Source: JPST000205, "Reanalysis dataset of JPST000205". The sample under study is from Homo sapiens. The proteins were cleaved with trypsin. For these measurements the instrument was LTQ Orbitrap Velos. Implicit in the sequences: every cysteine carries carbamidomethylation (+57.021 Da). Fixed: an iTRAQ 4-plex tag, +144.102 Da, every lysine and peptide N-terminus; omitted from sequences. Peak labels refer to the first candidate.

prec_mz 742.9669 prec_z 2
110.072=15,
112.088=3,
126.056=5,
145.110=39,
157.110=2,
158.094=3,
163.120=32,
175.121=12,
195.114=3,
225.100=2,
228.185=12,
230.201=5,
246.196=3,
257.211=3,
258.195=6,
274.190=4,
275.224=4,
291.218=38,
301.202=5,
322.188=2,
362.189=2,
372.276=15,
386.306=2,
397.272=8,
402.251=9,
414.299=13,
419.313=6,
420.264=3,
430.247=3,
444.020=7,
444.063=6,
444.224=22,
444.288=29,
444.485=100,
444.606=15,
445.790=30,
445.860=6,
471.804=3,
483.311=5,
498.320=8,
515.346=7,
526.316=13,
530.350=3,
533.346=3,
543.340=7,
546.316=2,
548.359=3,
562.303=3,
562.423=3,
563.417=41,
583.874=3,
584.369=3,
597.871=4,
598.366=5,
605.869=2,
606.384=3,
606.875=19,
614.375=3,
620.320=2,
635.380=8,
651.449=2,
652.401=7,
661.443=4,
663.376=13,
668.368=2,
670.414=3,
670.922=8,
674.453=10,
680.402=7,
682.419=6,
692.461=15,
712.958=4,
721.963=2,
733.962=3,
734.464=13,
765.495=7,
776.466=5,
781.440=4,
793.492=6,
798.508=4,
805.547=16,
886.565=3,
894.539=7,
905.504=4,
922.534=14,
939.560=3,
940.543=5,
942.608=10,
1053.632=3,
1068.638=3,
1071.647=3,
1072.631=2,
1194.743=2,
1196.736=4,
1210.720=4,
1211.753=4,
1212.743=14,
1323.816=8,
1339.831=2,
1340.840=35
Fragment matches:
ion	m/z
y1 +K	291.218
y2 +K	563.417
y3 +E	692.461
y4 +L	805.547
y5 +H	942.608
y5(2+)	471.804
y6 +E	1071.647
y7(2+) +R	614.375
b1 +I	258.195
b2 +R	414.299
b3 +E	543.340
b4 +H	680.402
b5 +L	793.492
b6 +E	922.534
b7 +K	1194.743
b7(2+)	597.871
y1-NH3	274.190
y3-H2O	674.453
y6-H2O	1053.632
y7-NH3	1210.720
y7-NH3(2+)	605.869
b2-NH3	397.272
b3-NH3	526.316
b4-NH3	663.376
b5-NH3	776.466
b6-NH3	905.504
a1	230.201
a2	386.306
a3	515.346
a4	652.401
a5	765.495
a6	894.539
p-H2O(2+)	733.962
p-NH3(2+)	734.464
imm(H)	110.072
imm(R-NH3)	112.088
cleaved tag	145.110
What it could be:
1. IREHLEKK - 99%
Mass error: -0.5 ppm
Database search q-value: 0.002
Protein: Keratin, type I cytoskeletal 18 (KRT18, P05783)
Neutral mass: 1483.919 Da
Residues the ladder does not order: none